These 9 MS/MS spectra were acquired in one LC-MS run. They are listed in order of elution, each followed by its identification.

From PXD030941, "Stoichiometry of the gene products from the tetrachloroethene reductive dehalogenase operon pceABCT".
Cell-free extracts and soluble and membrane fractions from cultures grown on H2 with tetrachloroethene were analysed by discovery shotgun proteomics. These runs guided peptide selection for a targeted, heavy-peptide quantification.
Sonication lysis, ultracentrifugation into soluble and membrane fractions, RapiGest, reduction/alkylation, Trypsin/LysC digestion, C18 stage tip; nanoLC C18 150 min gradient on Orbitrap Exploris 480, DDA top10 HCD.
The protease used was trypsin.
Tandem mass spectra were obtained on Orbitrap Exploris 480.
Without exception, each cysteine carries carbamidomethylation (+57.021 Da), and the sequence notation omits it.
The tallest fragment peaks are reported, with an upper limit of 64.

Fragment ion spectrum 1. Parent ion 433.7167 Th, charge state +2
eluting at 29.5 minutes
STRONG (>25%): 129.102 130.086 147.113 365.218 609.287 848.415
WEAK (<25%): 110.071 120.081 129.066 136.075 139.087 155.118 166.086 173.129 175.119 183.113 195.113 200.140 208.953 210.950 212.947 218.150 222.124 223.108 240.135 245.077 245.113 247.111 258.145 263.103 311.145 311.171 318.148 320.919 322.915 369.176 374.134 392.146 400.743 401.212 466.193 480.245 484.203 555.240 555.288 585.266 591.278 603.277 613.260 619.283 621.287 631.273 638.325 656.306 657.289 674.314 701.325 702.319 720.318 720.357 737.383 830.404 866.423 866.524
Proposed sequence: EKEDFAK
Confidence: 99%
Alternatives: none
Monoisotopic mass: 865.4181 Da | Mass error: +0.8 ppm | Intensity explained: 62% | Measured neutral mass: 865.419 Da
Peak identities:
| m/z | ion |
|---|---|
| 147.113 | y1 |
| 218.150 | y2 |
| 365.218 | y3 |
| 480.245 | y4 |
| 609.287 | y5 |
| 737.383 | y6 |
| 258.145 | b2 |
| 720.318 | b6 |
| 129.102 | y1-H2O |
| 130.086 | y1-NH3 |
| 200.140 | y2-H2O |
| 591.278 | y5-H2O |
| 720.357 | y6-NH3 |
| 240.135 | b2-H2O |
| 369.176 | b3-H2O |
| 484.203 | b4-H2O |
| 631.273 | b5-H2O |
| 866.423 | parent |
| 245.077 | int. ED |
| 263.103 | int. DF |
| 374.134 | int. EDF-H2O |
| 392.146 | int. EDF |
| 120.081 | imm F |

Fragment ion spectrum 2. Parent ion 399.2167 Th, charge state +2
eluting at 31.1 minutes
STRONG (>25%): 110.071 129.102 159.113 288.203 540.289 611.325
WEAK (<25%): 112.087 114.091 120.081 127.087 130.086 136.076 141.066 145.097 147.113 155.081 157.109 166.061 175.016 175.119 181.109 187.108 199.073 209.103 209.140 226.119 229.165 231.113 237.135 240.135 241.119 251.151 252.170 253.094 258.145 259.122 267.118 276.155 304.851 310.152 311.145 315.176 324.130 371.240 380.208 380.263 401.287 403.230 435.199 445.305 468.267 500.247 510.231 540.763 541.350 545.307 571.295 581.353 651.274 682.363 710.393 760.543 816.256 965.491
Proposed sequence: SVAHDLR
Confidence: 99%
Alternatives: none
Monoisotopic mass: 796.4192 Da | Mass error: -0.4 ppm | Intensity explained: 62% | Measured neutral mass: 796.419 Da
Peak identities:
| m/z | ion |
|---|---|
| 175.119 | y1 |
| 288.203 | y2 |
| 403.230 | y3 |
| 540.289 | y4 |
| 611.325 | y5 |
| 710.393 | y6 |
| 187.108 | b2 |
| 258.145 | b3 |
| 510.231 | b5 |
| 157.109 | y1-H2O |
| 240.135 | b3-H2O |
| 159.113 | a2 |
| 181.109 | int. AH-CO |
| 209.103 | int. AH |
| 253.094 | int. HD |
| 324.130 | int. AHD |
| 110.071 | imm H |
| 112.087 | imm R-NH3 |

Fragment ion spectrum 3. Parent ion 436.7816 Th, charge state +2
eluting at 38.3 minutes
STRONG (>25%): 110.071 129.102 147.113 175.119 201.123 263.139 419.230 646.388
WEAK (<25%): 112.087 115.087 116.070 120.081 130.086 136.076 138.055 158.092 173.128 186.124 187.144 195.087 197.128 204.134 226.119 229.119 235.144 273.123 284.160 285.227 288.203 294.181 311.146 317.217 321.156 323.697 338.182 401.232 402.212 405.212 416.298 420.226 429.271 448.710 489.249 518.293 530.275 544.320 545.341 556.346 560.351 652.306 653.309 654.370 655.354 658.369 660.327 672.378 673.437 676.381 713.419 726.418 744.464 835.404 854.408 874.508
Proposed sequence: KAGSVLIGK
Confidence: 90%
Alternatives: none
Monoisotopic mass: 871.5491 Da | Mass error: -0.5 ppm | Intensity explained: 16% | Measured neutral mass: 871.549 Da
Peak identities:
| m/z | ion |
|---|---|
| 147.113 | y1 |
| 204.134 | y2 |
| 317.217 | y3 |
| 744.464 | y8 |
| 556.346 | b6 |
| 129.102 | y1-H2O |
| 130.086 | y1-NH3 |
| 186.124 | y2-H2O |

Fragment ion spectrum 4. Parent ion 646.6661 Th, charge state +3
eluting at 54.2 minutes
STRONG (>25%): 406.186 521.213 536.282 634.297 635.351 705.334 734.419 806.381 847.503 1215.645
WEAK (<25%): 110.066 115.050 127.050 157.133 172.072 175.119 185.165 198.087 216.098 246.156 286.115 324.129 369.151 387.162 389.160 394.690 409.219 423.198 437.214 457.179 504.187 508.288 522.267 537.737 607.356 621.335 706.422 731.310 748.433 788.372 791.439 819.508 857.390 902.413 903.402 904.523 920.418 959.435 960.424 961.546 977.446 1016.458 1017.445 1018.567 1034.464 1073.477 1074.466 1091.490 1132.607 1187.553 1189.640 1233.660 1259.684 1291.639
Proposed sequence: LGEHVVVIGGGNTAIDCAR
Confidence: 99%
Alternatives: none
Monoisotopic mass: 1936.9789 Da | Mass error: -1.2 ppm | Intensity explained: 92% | Measured neutral mass: 1936.976 Da
Peak identities:
| m/z | ion |
|---|---|
| 175.119 | y1 |
| 246.156 | y2 |
| 406.186 | y3 |
| 521.213 | y4 |
| 634.297 | y5 |
| 705.334 | y6 |
| 806.381 | y7 |
| 920.418 | y8 |
| 977.446 | y9 |
| 1034.464 | y10 |
| 1091.490 | y11 |
| 437.214 | b4 |
| 536.282 | b5 |
| 635.351 | b6 |
| 734.419 | b7 |
| 847.503 | b8 |
| 904.523 | b9 |
| 961.546 | b10 |
| 1018.567 | b11 |
| 1132.607 | b12 |
| 1233.660 | b13 |
| 389.160 | y3-NH3 |
| 504.187 | y4-NH3 |
| 788.372 | y7-H2O |
| 394.690 | y7-H2O²⁺ |
| 902.413 | y8-H2O |
| 903.402 | y8-NH3 |
| 959.435 | y9-H2O |
| 960.424 | y9-NH3 |
| 1016.458 | y10-H2O |
| 1017.445 | y10-NH3 |
| 1073.477 | y11-H2O |
| 1074.466 | y11-NH3 |
| 537.737 | y11-NH3²⁺ |
| 1187.553 | y12-NH3 |
| 1215.645 | b13-H2O |
| 409.219 | a4 |
| 508.288 | a5 |
| 607.356 | a6 |
| 706.422 | a7 |
| 819.508 | a8 |
| 115.050 | int. GG |
| 172.072 | int. GN |
| 198.087 | int. NT-H2O |
| 216.098 | int. NT |
| 286.115 | int. GGGN |
| 324.129 | int. GEH |
| 423.198 | int. GEHV |

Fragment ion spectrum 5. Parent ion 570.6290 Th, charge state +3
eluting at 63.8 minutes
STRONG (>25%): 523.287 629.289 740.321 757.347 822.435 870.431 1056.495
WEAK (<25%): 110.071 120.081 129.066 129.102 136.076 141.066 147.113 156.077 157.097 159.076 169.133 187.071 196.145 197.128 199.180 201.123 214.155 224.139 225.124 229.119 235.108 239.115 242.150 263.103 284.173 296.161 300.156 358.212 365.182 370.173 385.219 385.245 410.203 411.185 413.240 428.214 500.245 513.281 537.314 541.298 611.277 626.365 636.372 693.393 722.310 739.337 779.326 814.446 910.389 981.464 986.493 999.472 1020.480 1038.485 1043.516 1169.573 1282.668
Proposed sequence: QIADLIGEIQEDTHK
Confidence: 99%
Alternatives: none
Monoisotopic mass: 1708.8632 Da | Mass error: +1.2 ppm | Intensity explained: 79% | Measured neutral mass: 1708.865 Da
Peak identities:
| m/z | ion |
|---|---|
| 147.113 | y1 |
| 284.173 | y2 |
| 385.219 | y3 |
| 500.245 | y4 |
| 629.289 | y5 |
| 757.347 | y6 |
| 870.431 | y7 |
| 999.472 | y8 |
| 1056.495 | y9 |
| 1169.573 | y10 |
| 1282.668 | y11 |
| 242.150 | b2 |
| 428.214 | b4 |
| 541.298 | b5 |
| 129.102 | y1-H2O |
| 611.277 | y5-H2O |
| 739.337 | y6-H2O |
| 740.321 | y6-NH3 |
| 370.173 | y6-H2O²⁺ |
| 981.464 | y8-H2O |
| 1038.485 | y9-H2O |
| 224.139 | b2-H2O |
| 225.124 | b2-NH3 |
| 296.161 | b3-NH3 |
| 410.203 | b4-H2O |
| 411.185 | b4-NH3 |
| 523.287 | b5-H2O |
| 636.372 | b6-H2O |
| 693.393 | b7-H2O |
| 822.435 | b8-H2O |
| 214.155 | a2 |
| 159.076 | int. AD-CO |
| 187.071 | int. AD |
| 201.123 | int. DL-CO |
| 229.119 | int. DL |
| 239.115 | int. TH |
| 300.156 | int. IAD |
| 413.240 | int. IADL |
| 110.071 | imm H |

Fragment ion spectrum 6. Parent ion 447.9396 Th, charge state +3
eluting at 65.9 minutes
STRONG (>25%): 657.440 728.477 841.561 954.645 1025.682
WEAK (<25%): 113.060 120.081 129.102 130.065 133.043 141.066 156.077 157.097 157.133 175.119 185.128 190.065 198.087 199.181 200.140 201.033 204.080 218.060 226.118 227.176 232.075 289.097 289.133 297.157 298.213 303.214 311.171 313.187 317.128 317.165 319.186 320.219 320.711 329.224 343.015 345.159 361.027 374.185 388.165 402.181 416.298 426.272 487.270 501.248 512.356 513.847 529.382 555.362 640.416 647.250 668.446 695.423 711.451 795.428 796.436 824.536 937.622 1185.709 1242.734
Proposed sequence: VGCAILAQLLKR
Confidence: 99%
Alternatives: none
Monoisotopic mass: 1340.7962 Da | Mass error: +0.6 ppm | Intensity explained: 89% | Measured neutral mass: 1340.797 Da
Peak identities:
| m/z | ion |
|---|---|
| 175.119 | y1 |
| 303.214 | y2 |
| 416.298 | y3 |
| 529.382 | y4 |
| 657.440 | y5 |
| 329.224 | y5²⁺ |
| 728.477 | y6 |
| 841.561 | y7 |
| 954.645 | y8 |
| 1025.682 | y9 |
| 1185.709 | y10 |
| 1242.734 | y11 |
| 157.097 | b2 |
| 317.128 | b3 |
| 388.165 | b4 |
| 501.248 | b5 |
| 200.140 | y3-NH3²⁺ |
| 512.356 | y4-NH3 |
| 640.416 | y5-NH3 |
| 320.711 | y5-NH3²⁺ |
| 711.451 | y6-NH3 |
| 824.536 | y7-NH3 |
| 937.622 | y8-NH3 |
| 129.102 | a2 |
| 289.133 | a3 |
| 157.133 | int. AI-CO |
| 185.128 | int. AI |
| 190.065 | int. GC-CO |
| 199.181 | int. IL-CO |
| 204.080 | int. CA-CO |
| 218.060 | int. GC |
| 227.176 | int. IL |
| 232.075 | int. CA |
| 289.097 | int. GCA |
| 298.213 | int. AIL |
| 313.187 | int. LAQ |
| 345.159 | int. CAI |
| 402.181 | int. GCAI |
| 426.272 | int. ILAQ |
| 133.043 | imm C(cam) |

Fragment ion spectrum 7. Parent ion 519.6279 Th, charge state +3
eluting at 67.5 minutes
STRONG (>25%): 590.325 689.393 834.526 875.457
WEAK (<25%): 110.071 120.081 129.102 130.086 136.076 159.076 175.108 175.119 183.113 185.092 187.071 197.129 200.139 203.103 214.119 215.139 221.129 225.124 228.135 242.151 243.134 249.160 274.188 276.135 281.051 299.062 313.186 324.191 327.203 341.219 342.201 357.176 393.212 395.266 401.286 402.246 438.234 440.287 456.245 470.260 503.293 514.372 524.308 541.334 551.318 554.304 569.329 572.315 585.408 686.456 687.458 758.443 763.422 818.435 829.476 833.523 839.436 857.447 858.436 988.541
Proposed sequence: EIVNLIGEVSTQVR
Confidence: 99%
Alternatives: none
Monoisotopic mass: 1555.8570 Da | Mass error: +3.1 ppm | Intensity explained: 68% | Measured neutral mass: 1555.862 Da
Peak identities:
| m/z | ion |
|---|---|
| 175.119 | y1 |
| 274.188 | y2 |
| 402.246 | y3 |
| 503.293 | y4 |
| 590.325 | y5 |
| 689.393 | y6 |
| 818.435 | y7 |
| 875.457 | y8 |
| 438.234 | y8²⁺ |
| 988.541 | y9 |
| 551.318 | y10²⁺ |
| 243.134 | b2 |
| 342.201 | b3 |
| 456.245 | b4 |
| 569.329 | b5 |
| 572.315 | y5-H2O |
| 857.447 | y8-H2O |
| 858.436 | y8-NH3 |
| 225.124 | b2-H2O |
| 324.191 | b3-H2O |
| 215.139 | a2 |
| 541.334 | a5 |
| 159.076 | int. GE-CO |
| 187.071 | int. GE |
| 200.139 | int. NL-CO |
| 214.119 | int. VN |
| 228.135 | int. NL |
| 327.203 | int. IVN |
| 341.219 | int. NLI |
| 440.287 | int. IVNL |
Another precursor seems to contribute: TTFTALLLR (2+, m/z 518.32): b2 203.103, y3 401.286, y4 514.372, y5 585.408, y6 686.456, y7 833.523

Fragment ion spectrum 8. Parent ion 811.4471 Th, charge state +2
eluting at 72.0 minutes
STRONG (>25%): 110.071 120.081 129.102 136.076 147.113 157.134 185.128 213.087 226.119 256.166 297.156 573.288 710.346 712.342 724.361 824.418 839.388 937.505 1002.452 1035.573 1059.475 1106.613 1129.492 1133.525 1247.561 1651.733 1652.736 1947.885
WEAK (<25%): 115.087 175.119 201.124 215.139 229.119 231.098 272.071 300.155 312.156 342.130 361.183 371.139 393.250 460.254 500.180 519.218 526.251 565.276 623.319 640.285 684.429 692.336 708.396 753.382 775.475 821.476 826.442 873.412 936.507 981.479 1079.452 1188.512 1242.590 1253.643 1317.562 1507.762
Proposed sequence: AALLM(ox)AVDLGYEVIK
Confidence: 99%
Alternatives: none
Monoisotopic mass: 1620.8797 Da | Mass error: -0.0 ppm | Intensity explained: 18% | Measured neutral mass: 1620.880 Da
Peak identities:
| m/z | ion |
|---|---|
| 147.113 | y1 |
| 708.396 | y6 |
| 821.476 | y7 |
| 936.507 | y8 |
| 1035.573 | y9 |
| 1106.613 | y10 |
| 1253.643 | y11 |
| 256.166 | b3 |
| 129.102 | y1-H2O |
| 115.087 | a2 |
| 136.076 | imm Y |
Another precursor seems to contribute: ANIHEFISSLEEGYDTYVGER (3+, m/z 810.38): y1 175.119, y3 361.183, y4 460.254, b5 565.276, y5 623.319, b6 712.342, y6 724.361, y7 839.388, y8 1002.452, y9 1059.475, y10 1188.512, y11 1317.562

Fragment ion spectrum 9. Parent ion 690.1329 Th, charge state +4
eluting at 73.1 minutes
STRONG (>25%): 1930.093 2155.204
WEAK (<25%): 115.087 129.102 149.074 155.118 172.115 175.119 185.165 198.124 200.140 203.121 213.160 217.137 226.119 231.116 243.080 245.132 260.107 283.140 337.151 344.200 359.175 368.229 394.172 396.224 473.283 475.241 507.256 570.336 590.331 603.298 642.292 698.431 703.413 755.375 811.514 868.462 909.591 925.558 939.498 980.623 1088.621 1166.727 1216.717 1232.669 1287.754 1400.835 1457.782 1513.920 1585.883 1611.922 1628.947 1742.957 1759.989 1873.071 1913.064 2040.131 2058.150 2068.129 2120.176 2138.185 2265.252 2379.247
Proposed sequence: MLVMQPQGLMDIIAKYNIKPGAVAR
Confidence: 99%
Alternatives: none
Monoisotopic mass: 2756.4904 Da | Mass error: +4.4 ppm | Intensity explained: 89% | Measured neutral mass: 2756.502 Da
Peak identities:
| m/z | ion |
|---|---|
| 175.119 | y1 |
| 473.283 | y5 |
| 570.336 | y6 |
| 698.431 | y7 |
| 811.514 | y8 |
| 925.558 | y9 |
| 1088.621 | y10 |
| 1216.717 | y11 |
| 1287.754 | y12 |
| 1400.835 | y13 |
| 1513.920 | y14 |
| 1628.947 | y15 |
| 1759.989 | y16 |
| 1873.071 | y17 |
| 1930.093 | y18 |
| 2058.150 | y19 |
| 2155.204 | y20 |
| 245.132 | b2 |
| 344.200 | b3 |
| 475.241 | b4 |
| 603.298 | b5 |
| 1611.922 | y15-NH3 |
| 1742.957 | y16-NH3 |
| 1913.064 | y18-NH3 |
| 2040.131 | y19-H2O |
| 2138.185 | y20-NH3 |
| 2265.252 | y21-H2O |
| 217.137 | a2 |
| 185.165 | int. LV-CO |
| 198.124 | int. QP-CO |
| 200.140 | int. AK |
| 203.121 | int. VM-CO |
| 213.160 | int. LV |
| 226.119 | int. QP |
| 231.116 | int. VM |
| 260.107 | int. MQ |
| 283.140 | int. PQG |
| 359.175 | int. VMQ |
| 396.224 | int. PQGL |
| 642.292 | int. PQGLMD |